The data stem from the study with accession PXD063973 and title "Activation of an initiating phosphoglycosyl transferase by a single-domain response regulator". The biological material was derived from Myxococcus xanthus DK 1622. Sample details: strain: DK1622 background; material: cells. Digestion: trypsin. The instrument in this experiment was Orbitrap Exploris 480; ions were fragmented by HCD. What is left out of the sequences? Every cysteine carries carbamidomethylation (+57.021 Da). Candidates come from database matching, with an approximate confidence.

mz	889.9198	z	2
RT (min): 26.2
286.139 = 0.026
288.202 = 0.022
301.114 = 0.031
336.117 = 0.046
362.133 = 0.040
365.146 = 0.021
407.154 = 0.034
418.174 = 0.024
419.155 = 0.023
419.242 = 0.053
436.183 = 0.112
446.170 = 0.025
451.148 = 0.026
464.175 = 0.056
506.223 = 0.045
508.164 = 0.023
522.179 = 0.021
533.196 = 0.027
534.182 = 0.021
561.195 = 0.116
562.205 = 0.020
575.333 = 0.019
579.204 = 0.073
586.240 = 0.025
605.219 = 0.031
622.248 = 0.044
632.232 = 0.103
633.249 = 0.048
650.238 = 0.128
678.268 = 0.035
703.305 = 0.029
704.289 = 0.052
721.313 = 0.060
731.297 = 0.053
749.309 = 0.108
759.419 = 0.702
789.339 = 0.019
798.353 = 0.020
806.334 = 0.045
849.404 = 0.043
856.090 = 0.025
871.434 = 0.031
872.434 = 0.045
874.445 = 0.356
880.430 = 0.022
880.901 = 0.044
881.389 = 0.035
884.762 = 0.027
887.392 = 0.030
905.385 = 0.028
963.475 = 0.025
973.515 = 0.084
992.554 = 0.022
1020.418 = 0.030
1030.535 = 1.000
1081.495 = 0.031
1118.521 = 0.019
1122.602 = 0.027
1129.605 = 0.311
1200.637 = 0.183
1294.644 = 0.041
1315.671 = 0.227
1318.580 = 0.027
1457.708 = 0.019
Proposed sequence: AGDGYDAVGVDPSGVMIR
Confidence: 0.99
Intensity explained: 80%; Bonds covered: 11 of 17; Precursor neutral mass: 1777.825 Da; Stretches of unproven order: A1-G4, P12-S13, G14-V15, I17-R18
Fragment ions:
m/z 286.139: internal-DAV
m/z 288.202: y2
m/z 301.114: b4
m/z 336.117: internal-DGY
m/z 407.154: internal-GYDA
m/z 419.242: y3
m/z 436.183: a5
m/z 446.170: b5-H2O
m/z 451.148: internal-DGYD
m/z 464.175: b5
m/z 561.195: b6-H2O
m/z 575.333: y5
m/z 579.204: b6
m/z 622.248: a7
m/z 632.232: b7-H2O
m/z 650.238: b7
m/z 721.313: a8
m/z 731.297: b8-H2O
m/z 749.309: b8
m/z 759.419: y7
m/z 806.334: b9
m/z 874.445: y8
m/z 887.392: b10-H2O
m/z 973.515: y9
m/z 1020.418: b11
m/z 1030.535: y10
m/z 1129.605: y11
m/z 1200.637: y12
m/z 1315.671: y13